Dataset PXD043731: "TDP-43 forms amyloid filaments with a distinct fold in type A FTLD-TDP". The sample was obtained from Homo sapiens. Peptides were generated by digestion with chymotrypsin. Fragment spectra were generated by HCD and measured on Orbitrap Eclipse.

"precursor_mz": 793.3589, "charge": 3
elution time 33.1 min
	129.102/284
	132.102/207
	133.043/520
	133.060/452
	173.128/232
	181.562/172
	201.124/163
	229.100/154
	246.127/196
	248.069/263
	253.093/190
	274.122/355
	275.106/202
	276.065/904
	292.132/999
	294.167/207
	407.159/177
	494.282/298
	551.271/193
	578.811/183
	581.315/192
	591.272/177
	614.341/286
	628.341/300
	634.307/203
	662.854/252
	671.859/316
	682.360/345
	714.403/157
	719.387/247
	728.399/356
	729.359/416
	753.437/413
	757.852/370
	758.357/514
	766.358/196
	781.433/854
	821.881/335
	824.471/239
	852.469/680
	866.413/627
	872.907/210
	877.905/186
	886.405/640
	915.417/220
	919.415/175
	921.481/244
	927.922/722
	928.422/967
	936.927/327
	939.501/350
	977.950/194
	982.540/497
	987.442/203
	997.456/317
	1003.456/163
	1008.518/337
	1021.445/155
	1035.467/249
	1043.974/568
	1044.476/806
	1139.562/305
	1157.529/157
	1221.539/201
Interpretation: ISHRSTVASC[Trioxidation]MHRQETVDC[Carbamidomethyl]L
Conf.: highly likely, 85%
Modifications: trioxidation on C10 and carbamidomethylation on C19
Monoisotopic mass: 2377.0573 Da
Error: -1.0 ppm
Intensity explained: 63%
Species: Homo sapiens
Observed mass: 2377.055 Da
Order not fixed by the main ion series: I1-S2, H3-R4, C10-M11, H12-R13
Fragment assignments: 132.10 y1, 292.13 y2, 407.16 y3, 1157.53 y9, 201.12 b2, 494.28 b4, 581.32 b5, 682.36 b6, 781.43 b7, 852.47 b8, 939.50 b9, 1221.54 b11, 757.85 b13 2+, 821.88 b14 2+, 886.41 b15 2+, 936.93 b16 2+, 1043.97 b18 2+, 274.12 y2-H2O, 1003.46 y8-NH3, 927.92 b16-H2O 2+, 977.95 b17-NH3 2+, 1035.47 b18-NH3 2+, 173.13 a2, 753.44 a7, 824.47 a8, 248.07 DC[Carbamidomethyl]-CO internal, 276.07 DC[Carbamidomethyl] internal, 294.17 HR internal, 551.27 HRQE internal, 133.04 imm(C(cam)), 758.36 b13 2+ 13C, 928.42 b16-H2O 2+ 13C, 1044.48 b18 2+ 13C